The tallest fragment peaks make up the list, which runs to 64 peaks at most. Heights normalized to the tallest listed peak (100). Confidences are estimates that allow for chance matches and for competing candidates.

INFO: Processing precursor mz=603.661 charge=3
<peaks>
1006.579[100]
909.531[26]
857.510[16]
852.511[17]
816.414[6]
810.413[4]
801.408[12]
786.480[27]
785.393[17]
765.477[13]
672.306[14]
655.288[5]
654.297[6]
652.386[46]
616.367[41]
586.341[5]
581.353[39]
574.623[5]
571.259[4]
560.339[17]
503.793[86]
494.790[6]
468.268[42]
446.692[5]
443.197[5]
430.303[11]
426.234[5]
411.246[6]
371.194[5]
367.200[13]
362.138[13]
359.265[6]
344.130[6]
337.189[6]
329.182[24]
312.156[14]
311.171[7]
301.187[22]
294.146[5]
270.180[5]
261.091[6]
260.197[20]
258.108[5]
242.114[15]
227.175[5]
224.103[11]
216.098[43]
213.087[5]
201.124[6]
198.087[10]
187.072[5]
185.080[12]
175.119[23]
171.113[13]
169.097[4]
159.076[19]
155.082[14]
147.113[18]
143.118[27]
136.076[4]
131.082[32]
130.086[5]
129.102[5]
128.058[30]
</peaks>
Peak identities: 175.119 -> y1, 411.246 -> y3, 468.268 -> y4, 581.353 -> y5, 652.386 -> y6, 765.477 -> y7, 852.511 -> y8, 909.531 -> y9, 1006.579 -> y10, 503.793 -> y10^2, 560.339 -> y11^2, 216.098 -> b2, 329.182 -> b3, 494.790 -> y10-H2O^2, 198.087 -> b2-H2O, 311.171 -> b3-H2O, 312.156 -> b3-NH3, 443.197 -> b4-NH3, 571.259 -> b5-H2O, 672.306 -> b6-H2O, 785.393 -> b7-H2O, 301.187 -> a3, 143.118 -> int. IG-CO, 155.082 -> int. PG, 171.113 -> int. IG, 201.124 -> int. SL, 224.103 -> int. PGS-H2O, 242.114 -> int. PGS, 261.091 -> int. ME, 344.130 -> int. MET-H2O, 362.138 -> int. MET, 426.234 -> int. PGSLA
Call: QSLMETLPGSLAIGHVR
Confidence: 99%
Modifications: none | Calculated monoisotopic mass: 1807.9615 Da | Intensity explained: 66% | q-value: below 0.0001 | Protein match: Amidophosphoribosyltransferase (purF, A1B911) | Position in protein: 76-92 | Organism: Paracoccus denitrificans | Measured neutral mass: 1807.961 Da | Residues the ladder does not order: Q1-S2, M4-T6, H15-V16

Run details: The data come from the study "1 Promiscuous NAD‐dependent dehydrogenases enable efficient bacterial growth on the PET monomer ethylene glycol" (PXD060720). Derived from Paracoccus denitrificans SD1. Experimental condition: material: cells. Proteins were digested with trypsin. How were the spectra acquired? On Orbitrap Exploris 480, using HCD.